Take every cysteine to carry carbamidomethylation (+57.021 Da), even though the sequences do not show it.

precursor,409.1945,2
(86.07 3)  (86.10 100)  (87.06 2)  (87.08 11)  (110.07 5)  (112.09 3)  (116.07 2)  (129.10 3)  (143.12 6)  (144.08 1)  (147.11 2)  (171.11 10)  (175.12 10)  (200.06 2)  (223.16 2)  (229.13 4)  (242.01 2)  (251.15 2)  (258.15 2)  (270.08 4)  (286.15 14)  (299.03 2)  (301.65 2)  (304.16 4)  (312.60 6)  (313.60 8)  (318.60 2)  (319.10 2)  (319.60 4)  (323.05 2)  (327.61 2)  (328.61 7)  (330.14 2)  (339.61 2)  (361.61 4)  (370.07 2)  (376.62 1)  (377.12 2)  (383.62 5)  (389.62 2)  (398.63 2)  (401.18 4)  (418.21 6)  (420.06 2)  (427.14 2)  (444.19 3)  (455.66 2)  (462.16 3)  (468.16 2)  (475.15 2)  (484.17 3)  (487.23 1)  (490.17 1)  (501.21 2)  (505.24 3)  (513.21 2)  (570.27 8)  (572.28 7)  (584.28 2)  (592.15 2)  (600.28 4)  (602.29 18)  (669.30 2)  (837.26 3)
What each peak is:
175.12,y1 +R
304.16,y2 +E
418.21,y3 +N
505.24,y4 +S
602.29,y5 +P
301.65,y5++
286.15,y2-H2O
401.18,y3-NH3
487.23,y4-H2O
584.28,y5-H2O
87.06,imm N
112.09,imm R-NH3
Possible sequences: {"TNPSNER": 0.99}
Chemical formula: C31H52N12O14
Explained intensity: 21%
Backbone bonds with an ion: 5 of 6
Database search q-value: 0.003

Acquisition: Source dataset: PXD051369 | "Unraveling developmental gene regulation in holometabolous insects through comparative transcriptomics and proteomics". The sample originates from Bombyx mori. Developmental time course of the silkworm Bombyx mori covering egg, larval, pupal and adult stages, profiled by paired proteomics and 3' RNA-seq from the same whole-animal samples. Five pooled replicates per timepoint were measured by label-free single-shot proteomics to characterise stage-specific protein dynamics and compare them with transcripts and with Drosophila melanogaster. Recorded for this sample: material: whole animal; time: egg, freshly laid (white); stage: egg. Digested with trypsin. Setup: Orbitrap Exploris 480, HCD.